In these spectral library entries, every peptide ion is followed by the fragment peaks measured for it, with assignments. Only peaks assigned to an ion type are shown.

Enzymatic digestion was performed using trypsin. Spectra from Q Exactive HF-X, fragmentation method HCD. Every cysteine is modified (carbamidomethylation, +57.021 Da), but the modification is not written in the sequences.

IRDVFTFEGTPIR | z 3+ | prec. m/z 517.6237
102.057 -> 9 [imm(E)]
120.083 -> 100 [imm(F)]
175.121 -> 16 [y1]
193.134 -> 6 [y3^2+]
288.208 -> 4 [y2]
366.712 -> 3 [b6^2+]
368.236 -> 6 [y3-17]
385.264 -> 19 [y3]
484.294 -> 10 [b4]
525.321 -> 11 [y5-18]
543.332 -> 50 [y5]
603.372 -> 5 [a5]
631.364 -> 19 [b5]
654.366 -> 14 [y6-18]
672.376 -> 29 [y6]
704.416 -> 6 [a6]
714.403 -> 19 [b6-18]
732.414 -> 24 [b6]
801.439 -> 3 [y7-18]
819.445 -> 9 [y7]
851.487 -> 5 [a7]
879.484 -> 10 [b7]
P(correct): 99%

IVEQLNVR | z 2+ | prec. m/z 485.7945
101.072 -> 6 [imm(Q)]
102.057 -> 4 [imm(E)]
158.095 -> 7 [y1-17]
175.121 -> 72 [y1]
185.168 -> 89 [a2]
213.163 -> 25 [b2]
274.192 -> 6 [y2]
388.235 -> 11 [y3]
501.322 -> 16 [y4]
629.382 -> 29 [y5]
740.413 -> 8 [y6-18]
758.425 -> 100 [y6]
857.499 -> 23 [y7]
P(correct): 99%

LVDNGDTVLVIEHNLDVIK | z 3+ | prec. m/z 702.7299
129.104 -> 12 [y1-18]
130.088 -> 8 [y1-17]
147.115 -> 22 [y1]
185.168 -> 80 [a2]
213.163 -> 25 [b2]
260.201 -> 9 [y2]
274.107 -> 6 [int GDT]
328.191 -> 6 [b3]
838.493 -> 8 [y7]
947.514 -> 14 [y17^2+]
967.532 -> 10 [y8]
1080.622 -> 17 [y9]
1162.655 -> 100 [y10-17]
1179.690 -> 13 [y10]
1292.774 -> 11 [y11]
P(correct): 99%

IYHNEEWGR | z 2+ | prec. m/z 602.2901
110.073 -> 42 [imm(H)]
136.078 -> 46 [imm(Y)]
175.122 -> 26 [y1]
232.144 -> 5 [y2]
249.163 -> 23 [a2]
252.113 -> 7 [int HN]
277.158 -> 5 [b2]
301.134 -> 11 [int YH]
387.172 -> 21 [y6-17^2+]
396.209 -> 4 [b3-18]
414.220 -> 17 [b3]
455.702 -> 7 [y7-17^2+]
464.214 -> 100 [y7^2+]
537.229 -> 3 [y8-17^2+]
545.746 -> 28 [y8^2+]
547.269 -> 9 [y4]
657.312 -> 7 [b5]
676.312 -> 15 [y5]
790.358 -> 53 [y6]
927.418 -> 32 [y7]
1090.482 -> 5 [y8]
P(correct): 99%

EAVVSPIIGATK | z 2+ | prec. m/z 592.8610
102.057 -> 13 [a1]
129.104 -> 26 [y1-18]
130.088 -> 11 [y1-17]
147.115 -> 24 [y1]
173.095 -> 30 [a2]
183.079 -> 21 [b2-18]
201.090 -> 95 [b2]
268.169 -> 14 [int VVS-18]
282.150 -> 27 [b3-18]
286.181 -> 8 [int VVS]
300.160 -> 58 [b3]
350.229 -> 22 [y7^2+]
376.224 -> 26 [y4]
471.300 -> 16 [y5-18]
489.310 -> 27 [y5]
699.450 -> 80 [y7]
786.483 -> 100 [y8]
885.545 -> 76 [y9]
984.624 -> 14 [y10]
P(correct): 90%

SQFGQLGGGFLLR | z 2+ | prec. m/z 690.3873
101.073 -> 12 [imm(Q)]
120.083 -> 24 [imm(F)]
171.115 -> 4 [int LG]
175.122 -> 21 [y1]
186.090 -> 6 [int GQ]
188.106 -> 5 [a2]
198.090 -> 4 [b2-18]
199.074 -> 9 [b2-17]
199.183 -> 7 [int LL-28]
205.101 -> 6 [int FG]
216.101 -> 100 [b2]
227.179 -> 3 [int LL]
288.207 -> 7 [y2]
333.160 -> 25 [int QFG]
345.162 -> 4 [b3-18]
363.171 -> 14 [b3]
401.292 -> 5 [y3]
402.183 -> 4 [b4-18]
403.168 -> 3 [b4-17]
420.197 -> 5 [b4]
446.248 -> 3 [int FGQL]
530.242 -> 3 [b5-18]
531.227 -> 3 [b5-17]
548.252 -> 5 [b5]
605.392 -> 5 [y5]
661.343 -> 4 [b6]
719.430 -> 99 [y7]
832.517 -> 55 [y8]
943.546 -> 4 [y9-17]
960.580 -> 14 [y9]
1000.568 -> 5 [y10-17]
1017.599 -> 50 [y10]
1147.635 -> 3 [y11-17]
1164.669 -> 50 [y11]
P(correct): 99%